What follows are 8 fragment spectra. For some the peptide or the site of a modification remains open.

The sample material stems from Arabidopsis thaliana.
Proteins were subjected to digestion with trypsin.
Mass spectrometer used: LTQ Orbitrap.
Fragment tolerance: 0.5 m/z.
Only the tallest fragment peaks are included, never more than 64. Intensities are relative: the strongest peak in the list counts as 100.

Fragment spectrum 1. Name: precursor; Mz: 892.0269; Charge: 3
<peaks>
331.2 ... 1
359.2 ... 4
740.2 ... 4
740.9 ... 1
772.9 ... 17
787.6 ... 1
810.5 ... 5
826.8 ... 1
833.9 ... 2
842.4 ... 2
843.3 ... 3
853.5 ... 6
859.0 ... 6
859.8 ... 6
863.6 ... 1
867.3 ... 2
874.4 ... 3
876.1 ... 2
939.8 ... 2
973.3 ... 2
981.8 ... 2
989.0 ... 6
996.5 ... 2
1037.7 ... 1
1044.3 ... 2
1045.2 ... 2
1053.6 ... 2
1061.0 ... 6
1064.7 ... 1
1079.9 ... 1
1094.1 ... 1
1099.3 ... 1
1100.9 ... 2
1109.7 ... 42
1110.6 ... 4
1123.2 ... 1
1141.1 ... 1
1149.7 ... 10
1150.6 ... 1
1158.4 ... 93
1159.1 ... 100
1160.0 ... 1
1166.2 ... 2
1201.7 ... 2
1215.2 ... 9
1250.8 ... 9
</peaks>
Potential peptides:
1. SSALPIET[Phospho]EYS[Phospho]GEAGEEKSESEGK: less likely, 35%
2. SSALPIET[Phospho]EYSGEAGEEKSES[Phospho]EGK: less likely, 10%
3. SSALPIET[Phospho]EYSGEAGEEKS[Phospho]ESEGK: less likely, 10%
4. SSALPIET[Phospho]EY[Phospho]SGEAGEEKSESEGK: less likely, 10%
Interpreted peaks (top candidate):
* 1158.4 = y20(2+)
* 1109.7 = y19(2+) or y20-98(2+)
* 772.9 = y20(3+)
* 1149.7 = y20-18(2+)
* 1250.8 = y22(2+)
* 1215.2 = y21(2+)
* 989.0 = y17(2+)
* 1061.0 = y19-98(2+)
* 810.5 = y21(3+)
* 359.2 = b4
* 1166.2 = y21-98(2+)
* 842.4 = b16-98(2+)
* 1201.7 = y22-98(2+)

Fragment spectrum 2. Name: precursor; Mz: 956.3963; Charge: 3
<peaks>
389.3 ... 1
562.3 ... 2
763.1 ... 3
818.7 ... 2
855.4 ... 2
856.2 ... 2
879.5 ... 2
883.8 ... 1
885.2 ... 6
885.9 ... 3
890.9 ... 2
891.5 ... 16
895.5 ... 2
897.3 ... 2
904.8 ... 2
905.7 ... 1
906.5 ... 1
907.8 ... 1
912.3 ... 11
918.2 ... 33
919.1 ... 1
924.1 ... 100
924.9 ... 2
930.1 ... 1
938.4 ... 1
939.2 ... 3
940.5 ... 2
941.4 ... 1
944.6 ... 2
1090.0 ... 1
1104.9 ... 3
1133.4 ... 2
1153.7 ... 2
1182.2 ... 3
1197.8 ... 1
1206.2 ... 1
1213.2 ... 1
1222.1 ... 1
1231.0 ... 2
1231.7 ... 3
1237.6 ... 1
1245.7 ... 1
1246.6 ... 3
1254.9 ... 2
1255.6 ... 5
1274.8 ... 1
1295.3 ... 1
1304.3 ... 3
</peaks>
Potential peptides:
1. YRSPSS[Phospho]TELLESGNHS[Phospho]PTSDSVDGGK: less likely, 35%
2. YRSPS[Phospho]STELLESGNHS[Phospho]PTSDSVDGGK: less likely, 15%
3. YRS[Phospho]PSSTELLESGNHS[Phospho]PTSDSVDGGK: less likely, 10%
4. YRSPSST[Phospho]ELLESGNHS[Phospho]PTSDSVDGGK: less likely, 5%
Interpreted peaks (top candidate):
* 924.1 = precursor-98(3+)
* 891.5 = y18-98(2+)
* 1182.2 = y23-98(2+)
* 763.1 = y15(2+)
* 1104.9 = b20-98(2+)
* 1246.6 = b22(2+)
* 1231.0 = y23(2+)
* 1153.7 = b20(2+)

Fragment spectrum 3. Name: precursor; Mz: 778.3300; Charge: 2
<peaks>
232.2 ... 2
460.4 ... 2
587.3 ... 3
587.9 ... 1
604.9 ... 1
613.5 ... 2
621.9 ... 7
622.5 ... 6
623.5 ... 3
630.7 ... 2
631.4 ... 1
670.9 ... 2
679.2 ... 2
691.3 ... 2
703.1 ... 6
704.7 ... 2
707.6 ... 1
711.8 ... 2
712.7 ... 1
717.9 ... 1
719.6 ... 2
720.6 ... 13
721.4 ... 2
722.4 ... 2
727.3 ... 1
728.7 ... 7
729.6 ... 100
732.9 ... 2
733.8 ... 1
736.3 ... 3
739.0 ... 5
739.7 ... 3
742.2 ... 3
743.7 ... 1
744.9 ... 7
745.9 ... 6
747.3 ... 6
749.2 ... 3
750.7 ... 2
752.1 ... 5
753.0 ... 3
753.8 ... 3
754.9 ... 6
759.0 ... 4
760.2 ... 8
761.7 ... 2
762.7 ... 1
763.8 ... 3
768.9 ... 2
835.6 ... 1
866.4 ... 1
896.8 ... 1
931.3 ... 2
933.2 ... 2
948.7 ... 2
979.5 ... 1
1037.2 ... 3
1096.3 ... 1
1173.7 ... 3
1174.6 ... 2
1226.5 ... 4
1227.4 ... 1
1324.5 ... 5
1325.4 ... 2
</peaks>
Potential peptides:
1. SQS[Phospho]HGNELYLDGR: highly likely, 85%
2. S[Phospho]QSHGNELYLDGR: less likely, 15%
Monoisotopic mass: 1554.6464 Da
Bonds covered: 7 of 12
Interpreted peaks (top candidate):
* 729.6 = precursor-98(2+)
* 621.9 = y11-98(2+)
* 1324.5 = b11
* 1226.5 = b11-98
* 736.3 = y6
* 1173.7 = y10
* 587.3 = y10(2+)
* 933.2 = b8
* 460.4 = y4
* 670.9 = y11(2+)
* 1174.6 = y10 M+1
* 232.2 = y2
* 691.3 = b6
* 1325.4 = b11 M+1
* 722.4 = b7-98
* 1227.4 = b11-98 M+1

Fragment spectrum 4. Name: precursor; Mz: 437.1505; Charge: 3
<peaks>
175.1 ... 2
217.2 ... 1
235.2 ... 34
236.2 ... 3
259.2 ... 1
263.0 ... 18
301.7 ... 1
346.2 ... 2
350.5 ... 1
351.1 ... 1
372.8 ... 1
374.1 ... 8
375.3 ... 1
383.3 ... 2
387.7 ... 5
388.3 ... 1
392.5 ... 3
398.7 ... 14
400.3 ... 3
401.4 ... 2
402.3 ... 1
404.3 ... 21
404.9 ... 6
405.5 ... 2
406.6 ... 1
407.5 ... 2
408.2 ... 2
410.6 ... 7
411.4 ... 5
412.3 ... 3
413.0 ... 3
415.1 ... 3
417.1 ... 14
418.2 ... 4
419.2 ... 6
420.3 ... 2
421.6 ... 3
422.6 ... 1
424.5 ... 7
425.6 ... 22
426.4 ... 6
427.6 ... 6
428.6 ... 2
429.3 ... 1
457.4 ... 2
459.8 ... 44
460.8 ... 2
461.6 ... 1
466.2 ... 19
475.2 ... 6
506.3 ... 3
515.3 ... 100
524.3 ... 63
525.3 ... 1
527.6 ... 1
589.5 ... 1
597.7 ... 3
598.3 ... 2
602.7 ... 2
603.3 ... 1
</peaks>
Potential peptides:
1. DFEAEEES[Phospho]HH: highly likely, 90%
Monoisotopic mass: 1308.4296 Da
Bonds covered: 4 of 9
Interpreted peaks:
* 515.3 = y8-18(2+)
* 524.3 = y8(2+)
* 459.8 = y7(2+)
* 235.2 = a2
* 425.6 = b7(2+)
* 263.0 = b2
* 417.1 = b7-18(2+) or b7-17(2+)
* 374.1 = b3-18
* 410.6 = y7-98(2+)
* 475.2 = y8-98(2+)
* 597.7 = y9(2+)
* 375.3 = b3-18 M+1

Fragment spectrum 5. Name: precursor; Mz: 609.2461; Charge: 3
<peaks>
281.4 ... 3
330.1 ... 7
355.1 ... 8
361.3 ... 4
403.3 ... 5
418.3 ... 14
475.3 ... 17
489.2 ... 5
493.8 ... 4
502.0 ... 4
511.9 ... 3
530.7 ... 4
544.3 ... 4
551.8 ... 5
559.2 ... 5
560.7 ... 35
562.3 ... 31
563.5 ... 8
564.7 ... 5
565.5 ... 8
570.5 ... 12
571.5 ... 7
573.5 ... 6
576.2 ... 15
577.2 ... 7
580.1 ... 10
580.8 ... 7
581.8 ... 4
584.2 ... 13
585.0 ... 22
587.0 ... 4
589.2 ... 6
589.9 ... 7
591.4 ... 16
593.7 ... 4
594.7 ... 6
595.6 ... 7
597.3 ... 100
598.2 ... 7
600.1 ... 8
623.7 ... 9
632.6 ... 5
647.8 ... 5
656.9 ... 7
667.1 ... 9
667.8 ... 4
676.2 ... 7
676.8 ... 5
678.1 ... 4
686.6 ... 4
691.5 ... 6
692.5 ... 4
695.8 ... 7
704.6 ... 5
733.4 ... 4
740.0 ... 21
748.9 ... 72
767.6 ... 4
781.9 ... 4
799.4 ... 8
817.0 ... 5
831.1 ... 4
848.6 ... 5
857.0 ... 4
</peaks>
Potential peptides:
1. [Acetyl]-ADTPSS[Phospho]PAGDGGESGGSVR: highly likely, 85%
2. [Acetyl]-ADTPS[Phospho]SPAGDGGESGGSVR: less likely, 15%
Monoisotopic mass: 1824.7163 Da
Bonds covered: 5 of 18
Interpreted peaks (top candidate):
* 748.9 = y16(2+)
* 562.3 = y6
* 740.0 = y16-18(2+)
* 475.3 = y5
* 418.3 = y4
* 584.2 = b13-98(2+)
* 667.1 = b14-18(2+)
* 623.7 = b13-18(2+)
* 563.5 = y6 M+1
* 330.1 = b3
* 361.3 = y3

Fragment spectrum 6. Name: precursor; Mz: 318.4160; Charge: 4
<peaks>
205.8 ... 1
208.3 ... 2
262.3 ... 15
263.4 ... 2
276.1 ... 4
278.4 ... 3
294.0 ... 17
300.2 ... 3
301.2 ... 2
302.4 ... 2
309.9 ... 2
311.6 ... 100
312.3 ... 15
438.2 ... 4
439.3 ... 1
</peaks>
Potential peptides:
1. DRS[Phospho]PLPPPRR: highly likely, 90%
Monoisotopic mass: 1269.6343 Da
Bonds covered: 2 of 9
Interpreted peaks:
* 311.6 = y5(2+)
* 294.0 = precursor-98(4+)
* 438.2 = b4-98
* 276.1 = b5-98(2+)
* 278.4 = y7(3+)

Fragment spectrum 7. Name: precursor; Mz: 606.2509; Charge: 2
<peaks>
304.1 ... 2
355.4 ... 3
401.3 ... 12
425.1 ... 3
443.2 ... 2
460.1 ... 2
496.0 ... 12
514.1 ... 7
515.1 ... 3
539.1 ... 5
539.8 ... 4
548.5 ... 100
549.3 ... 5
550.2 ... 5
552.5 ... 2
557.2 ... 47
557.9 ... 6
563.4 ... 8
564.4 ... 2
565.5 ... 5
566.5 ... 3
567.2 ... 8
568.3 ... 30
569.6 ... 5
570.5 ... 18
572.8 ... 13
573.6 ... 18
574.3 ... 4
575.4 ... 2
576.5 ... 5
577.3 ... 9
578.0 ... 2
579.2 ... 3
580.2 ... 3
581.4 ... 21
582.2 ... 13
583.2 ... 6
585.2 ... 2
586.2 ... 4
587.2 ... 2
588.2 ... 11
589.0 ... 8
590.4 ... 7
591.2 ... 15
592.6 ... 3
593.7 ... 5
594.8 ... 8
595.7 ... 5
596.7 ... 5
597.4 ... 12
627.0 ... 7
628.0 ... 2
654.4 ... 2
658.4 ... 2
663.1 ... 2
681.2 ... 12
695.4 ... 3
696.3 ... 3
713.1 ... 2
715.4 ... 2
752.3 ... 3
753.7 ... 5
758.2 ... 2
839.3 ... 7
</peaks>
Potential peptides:
1. QDESALS[Phospho]PER: almost certain, 99%
Monoisotopic mass: 1210.4867 Da
Bonds covered: 6 of 9
Interpreted peaks:
* 557.2 = precursor-98(2+)
* 568.3 = y4
* 597.4 = precursor-18(2+)
* 401.3 = y3
* 681.2 = y5
* 839.3 = y7
* 752.3 = y6
* 304.1 = y2
* 654.4 = y6-98
* 443.2 = b4-17
* 460.1 = b4

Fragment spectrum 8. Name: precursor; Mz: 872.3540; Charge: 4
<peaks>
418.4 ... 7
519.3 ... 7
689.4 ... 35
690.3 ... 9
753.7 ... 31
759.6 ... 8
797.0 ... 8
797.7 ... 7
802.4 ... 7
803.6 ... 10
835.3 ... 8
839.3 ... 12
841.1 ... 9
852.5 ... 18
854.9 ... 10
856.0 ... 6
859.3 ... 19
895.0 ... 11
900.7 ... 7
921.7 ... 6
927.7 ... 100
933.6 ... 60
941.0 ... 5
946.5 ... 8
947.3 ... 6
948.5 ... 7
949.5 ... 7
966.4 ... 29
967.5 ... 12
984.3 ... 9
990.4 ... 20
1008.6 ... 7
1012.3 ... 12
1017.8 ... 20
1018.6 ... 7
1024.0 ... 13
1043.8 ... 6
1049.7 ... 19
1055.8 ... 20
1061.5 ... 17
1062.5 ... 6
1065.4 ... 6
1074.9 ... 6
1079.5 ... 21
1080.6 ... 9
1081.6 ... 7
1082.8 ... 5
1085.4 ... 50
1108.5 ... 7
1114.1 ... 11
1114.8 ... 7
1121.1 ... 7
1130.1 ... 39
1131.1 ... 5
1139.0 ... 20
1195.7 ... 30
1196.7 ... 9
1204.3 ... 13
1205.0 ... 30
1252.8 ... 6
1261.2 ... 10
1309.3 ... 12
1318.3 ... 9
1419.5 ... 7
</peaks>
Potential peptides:
1. EIS[Phospho]HDSS[Phospho]DEEDGDGGKNTNEMLNYGLTIASK: less likely, 30%
2. EIS[Phospho]HDS[Phospho]SDEEDGDGGKNTNEMLNYGLTIASK: less likely, 25%
3. EISHDS[Phospho]S[Phospho]DEEDGDGGKNTNEMLNYGLTIASK: less likely, 25%
4. EIS[Phospho]HDSSDEEDGDGGKNT[Phospho]NEMLNYGLTIASK: less likely, 5%
Interpreted peaks (top candidate):
* 927.7 = y17(2+)
* 933.6 = b24(3+)
* 1085.4 = b29(3+)
* 1130.1 = b20-18(2+)
* 689.4 = y7
* 966.4 = y9
* 1079.5 = y10
* 1017.8 = b18(2+) or b27-18(3+)
* 1139.0 = b20(2+)
* 852.5 = y8
* 1061.5 = y10-18 or b28(3+)
* 1024.0 = b27(3+)
* 1204.3 = b21(2+)
* 967.5 = y9 M+1
* 803.6 = b21(3+)
* 1261.2 = b22(2+) or a10
* 1080.6 = y10 M+1
* 1318.3 = b23(2+)
* 841.1 = b22(3+)
* 690.3 = y7 M+1
* 797.0 = b15-98(2+)
* 949.5 = y9-17
* 948.5 = y9-18
* 519.3 = y5
* 1065.4 = b19-18(2+)